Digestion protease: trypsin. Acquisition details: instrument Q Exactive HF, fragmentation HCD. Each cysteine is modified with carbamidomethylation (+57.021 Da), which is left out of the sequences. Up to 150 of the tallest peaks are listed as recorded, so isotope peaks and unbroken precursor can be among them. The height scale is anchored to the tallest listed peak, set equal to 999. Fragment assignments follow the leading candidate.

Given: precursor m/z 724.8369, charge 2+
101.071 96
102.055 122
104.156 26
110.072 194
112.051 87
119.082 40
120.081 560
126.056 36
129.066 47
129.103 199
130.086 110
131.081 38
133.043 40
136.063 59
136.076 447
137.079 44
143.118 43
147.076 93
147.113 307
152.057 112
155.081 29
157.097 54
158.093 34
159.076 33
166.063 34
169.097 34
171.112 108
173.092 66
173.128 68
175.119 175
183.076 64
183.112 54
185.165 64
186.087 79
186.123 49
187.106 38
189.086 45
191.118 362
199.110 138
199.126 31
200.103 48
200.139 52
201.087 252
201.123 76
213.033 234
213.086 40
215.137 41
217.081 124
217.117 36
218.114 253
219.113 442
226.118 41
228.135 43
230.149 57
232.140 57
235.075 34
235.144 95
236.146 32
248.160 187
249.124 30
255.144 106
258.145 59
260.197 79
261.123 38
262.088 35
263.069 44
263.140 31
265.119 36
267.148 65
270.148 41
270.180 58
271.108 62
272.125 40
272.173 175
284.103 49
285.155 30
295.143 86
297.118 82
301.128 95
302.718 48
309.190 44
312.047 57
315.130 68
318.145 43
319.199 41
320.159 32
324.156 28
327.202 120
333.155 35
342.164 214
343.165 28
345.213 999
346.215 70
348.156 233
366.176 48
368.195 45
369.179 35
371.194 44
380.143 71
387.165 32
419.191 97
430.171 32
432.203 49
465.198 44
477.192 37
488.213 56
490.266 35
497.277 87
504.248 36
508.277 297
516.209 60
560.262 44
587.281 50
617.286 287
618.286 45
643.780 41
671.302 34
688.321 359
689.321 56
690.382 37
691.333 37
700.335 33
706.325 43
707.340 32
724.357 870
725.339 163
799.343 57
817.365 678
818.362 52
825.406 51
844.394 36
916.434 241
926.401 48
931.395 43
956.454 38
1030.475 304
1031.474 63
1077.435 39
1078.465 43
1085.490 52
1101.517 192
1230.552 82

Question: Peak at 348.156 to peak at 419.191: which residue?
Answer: The step is 71.035; alanine (A) has residue mass 71.037 and matches it.

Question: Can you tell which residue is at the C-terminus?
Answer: It is arginine (R).

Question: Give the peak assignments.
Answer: {"175.119": "y1", "272.173": "y2", "432.203": "y3", "560.262": "y4", "617.286": "y5", "688.321": "y6", "817.365": "y7", "916.434": "y8", "1030.475": "y9", "1101.517": "y10", "1230.552": "y11", "219.113": "b2", "348.156": "b3", "419.191": "b4", "158.093": "y1-NH3", "255.144": "y2-NH3", "516.209": "b5-NH3", "191.118": "a2", "320.159": "a3", "272.125": "internal-AEA", "285.155": "internal-ANV", "297.118": "internal-EAN-H2O", "315.130": "internal-EAN", "101.071": "Q immonium", "102.055": "E immonium", "120.081": "F immonium", "133.043": "C(cam) immonium", "618.286": "y5 iso1", "689.321": "y6 iso1", "818.362": "y7 iso1", "1031.474": "y9 iso1"}

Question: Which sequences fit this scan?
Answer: FAEANVEAGQCPR (confident, 99%)